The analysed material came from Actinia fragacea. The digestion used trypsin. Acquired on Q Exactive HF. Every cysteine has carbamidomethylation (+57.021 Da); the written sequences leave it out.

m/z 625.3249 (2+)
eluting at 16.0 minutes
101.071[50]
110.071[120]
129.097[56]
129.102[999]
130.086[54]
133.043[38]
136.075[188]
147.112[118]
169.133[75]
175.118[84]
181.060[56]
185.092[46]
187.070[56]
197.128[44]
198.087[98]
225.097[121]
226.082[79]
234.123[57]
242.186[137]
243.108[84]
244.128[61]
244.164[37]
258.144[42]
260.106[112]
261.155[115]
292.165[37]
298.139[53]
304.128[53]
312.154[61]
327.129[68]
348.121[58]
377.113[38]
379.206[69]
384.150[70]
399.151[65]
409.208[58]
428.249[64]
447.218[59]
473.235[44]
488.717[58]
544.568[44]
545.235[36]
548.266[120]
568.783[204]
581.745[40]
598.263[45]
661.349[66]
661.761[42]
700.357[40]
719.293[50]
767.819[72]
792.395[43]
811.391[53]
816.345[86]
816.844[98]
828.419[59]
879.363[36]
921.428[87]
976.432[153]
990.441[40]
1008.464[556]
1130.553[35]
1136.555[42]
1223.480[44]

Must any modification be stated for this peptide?
No, none to report.

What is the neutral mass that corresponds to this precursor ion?
Multiplying (m/z − 1.00728) by 2 gives a neutral mass of 1248.635 Da.

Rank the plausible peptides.
LKSEMITGENK, 0.99

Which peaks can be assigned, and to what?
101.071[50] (n/a)
110.071[120] (n/a)
129.097[56] (n/a)
129.102[999] (y1-H2O)
130.086[54] (y1-NH3)
133.043[38] (n/a)
136.075[188] (n/a)
147.112[118] (y1)
169.133[75] (n/a)
175.118[84] (n/a)
181.060[56] (n/a)
185.092[46] (n/a)
187.070[56] (n/a)
197.128[44] (n/a)
198.087[98] (n/a)
225.097[121] (n/a)
226.082[79] (n/a)
234.123[57] (n/a)
242.186[137] (b2)
243.108[84] (n/a)
244.128[61] (y2-NH3)
244.164[37] (n/a)
258.144[42] (n/a)
260.106[112] (n/a)
261.155[115] (y2)
292.165[37] (n/a)
298.139[53] (n/a)
304.128[53] (n/a)
312.154[61] (n/a)
327.129[68] (n/a)
348.121[58] (int SEM)
377.113[38] (n/a)
379.206[69] (n/a)
384.150[70] (n/a)
399.151[65] (n/a)
409.208[58] (n/a)
428.249[64] (n/a)
447.218[59] (y4)
473.235[44] (n/a)
488.717[58] (n/a)
544.568[44] (n/a)
545.235[36] (n/a)
548.266[120] (y5)
568.783[204] (y10^2)
581.745[40] (n/a)
598.263[45] (n/a)
661.349[66] (y6)
661.761[42] (n/a)
700.357[40] (n/a)
719.293[50] (n/a)
767.819[72] (n/a)
792.395[43] (y7)
811.391[53] (n/a)
816.345[86] (n/a)
816.844[98] (n/a)
828.419[59] (n/a)
879.363[36] (n/a)
921.428[87] (y8)
976.432[153] (n/a)
990.441[40] (n/a)
1008.464[556] (y9)
1130.553[35] (n/a)
1136.555[42] (y10)
1223.480[44] (n/a)

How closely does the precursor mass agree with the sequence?
Error in ppm: -2.5 (calculated m/z 625.3265).

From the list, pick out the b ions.
b2.